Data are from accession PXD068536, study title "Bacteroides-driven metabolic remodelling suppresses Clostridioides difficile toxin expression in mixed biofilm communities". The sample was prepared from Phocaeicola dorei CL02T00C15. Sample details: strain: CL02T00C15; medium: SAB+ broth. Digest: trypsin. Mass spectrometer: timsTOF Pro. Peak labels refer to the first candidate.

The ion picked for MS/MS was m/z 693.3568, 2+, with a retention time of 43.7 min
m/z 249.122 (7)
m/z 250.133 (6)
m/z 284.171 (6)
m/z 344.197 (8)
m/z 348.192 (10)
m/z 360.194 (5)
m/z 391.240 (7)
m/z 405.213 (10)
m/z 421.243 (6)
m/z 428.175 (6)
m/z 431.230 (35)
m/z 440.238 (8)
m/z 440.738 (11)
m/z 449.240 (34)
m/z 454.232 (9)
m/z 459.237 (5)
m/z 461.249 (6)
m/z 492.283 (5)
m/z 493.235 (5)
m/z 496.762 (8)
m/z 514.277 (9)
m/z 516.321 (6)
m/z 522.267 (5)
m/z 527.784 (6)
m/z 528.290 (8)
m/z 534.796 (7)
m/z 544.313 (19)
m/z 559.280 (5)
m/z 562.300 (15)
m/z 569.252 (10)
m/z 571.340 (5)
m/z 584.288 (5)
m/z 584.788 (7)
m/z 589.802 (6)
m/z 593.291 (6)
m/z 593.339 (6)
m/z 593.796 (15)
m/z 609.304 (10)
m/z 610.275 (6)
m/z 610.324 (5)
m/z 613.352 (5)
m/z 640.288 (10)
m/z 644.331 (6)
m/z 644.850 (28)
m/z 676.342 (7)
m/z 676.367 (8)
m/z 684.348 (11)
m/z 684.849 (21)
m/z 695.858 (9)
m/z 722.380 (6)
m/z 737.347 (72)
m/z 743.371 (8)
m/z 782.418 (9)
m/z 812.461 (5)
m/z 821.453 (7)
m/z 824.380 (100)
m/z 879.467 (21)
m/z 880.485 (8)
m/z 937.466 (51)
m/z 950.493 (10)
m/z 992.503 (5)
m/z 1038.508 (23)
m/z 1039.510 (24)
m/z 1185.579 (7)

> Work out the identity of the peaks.
y4 454.232 | y5 569.252 | y6 640.288 | y7 737.347 | y8 824.380 | y9 937.466 | y10 1038.508 | y11 1185.579 | y11^2 593.291 | b3 348.192 | b4 449.240 | y11-H2O^2 584.288 | y11-NH3^2 584.788 | b4-H2O 431.230 | b5-H2O 544.313 | a4 421.243 | precursor-H2O^2 684.348 | int FT 249.122 | int PADGS 428.175 | y10 iso1 1039.510

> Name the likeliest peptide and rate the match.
{"SLFTISPADGSYK": "99%"}